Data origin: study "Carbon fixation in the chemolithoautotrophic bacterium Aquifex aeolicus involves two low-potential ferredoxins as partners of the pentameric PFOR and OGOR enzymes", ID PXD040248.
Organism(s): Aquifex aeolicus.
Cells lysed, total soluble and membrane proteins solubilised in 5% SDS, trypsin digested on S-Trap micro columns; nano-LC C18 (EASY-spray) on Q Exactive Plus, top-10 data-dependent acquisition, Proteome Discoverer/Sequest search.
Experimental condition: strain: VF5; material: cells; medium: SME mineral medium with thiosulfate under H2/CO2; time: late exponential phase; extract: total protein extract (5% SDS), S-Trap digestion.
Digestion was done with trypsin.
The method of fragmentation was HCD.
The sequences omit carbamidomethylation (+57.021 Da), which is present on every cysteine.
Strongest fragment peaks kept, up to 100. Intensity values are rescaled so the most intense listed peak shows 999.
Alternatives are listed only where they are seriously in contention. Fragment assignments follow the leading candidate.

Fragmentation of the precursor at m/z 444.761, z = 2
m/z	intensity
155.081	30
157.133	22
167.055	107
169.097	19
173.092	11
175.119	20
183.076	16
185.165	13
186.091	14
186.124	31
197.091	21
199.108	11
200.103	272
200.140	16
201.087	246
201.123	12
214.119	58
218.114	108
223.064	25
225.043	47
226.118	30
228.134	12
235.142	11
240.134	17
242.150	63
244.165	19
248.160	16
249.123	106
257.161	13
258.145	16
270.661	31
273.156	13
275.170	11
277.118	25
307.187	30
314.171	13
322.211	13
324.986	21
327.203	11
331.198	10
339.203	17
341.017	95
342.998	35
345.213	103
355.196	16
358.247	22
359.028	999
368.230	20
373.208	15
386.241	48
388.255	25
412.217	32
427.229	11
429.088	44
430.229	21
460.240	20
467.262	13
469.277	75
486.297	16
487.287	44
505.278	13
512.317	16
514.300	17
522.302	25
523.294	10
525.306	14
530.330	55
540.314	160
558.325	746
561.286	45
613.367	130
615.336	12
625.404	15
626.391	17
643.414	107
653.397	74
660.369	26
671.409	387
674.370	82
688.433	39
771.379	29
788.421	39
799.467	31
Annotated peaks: 169.10 = b2-NH3, 186.12 = b2, 200.10 = y2-H2O, 201.09 = y2-NH3, 218.11 = y2, 235.14 = b5-H2O++, 240.13 = internal GSI-H2O, 258.15 = internal GSI, 270.66 = b6-H2O++, 273.16 = b3, 314.17 = y3-NH3, 327.20 = b7-H2O++, 331.20 = y3, 358.25 = a4, 368.23 = b4-H2O, 373.21 = internal SITA, 386.24 = b4, 469.28 = b5-H2O, 487.29 = b5, 530.33 = a6, 540.31 = b6-H2O, 558.33 = b6, 643.41 = a7, 653.40 = b7-H2O, 671.41 = b7, 799.47 = b8
Candidates:
1) KGSITAIQA (99%)
Molecular formula: C38H69N11O13
Matched intensity: 48%
Cleavages seen: 7 of 8
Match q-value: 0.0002
Protein match: ATP synthase subunit beta (atpD, O67828)
Position in protein: 302-310
Protein's organism: Aquifex aeolicus
Specificity: one end was not made by the enzyme
Order not fixed by the main ion series: K1-G2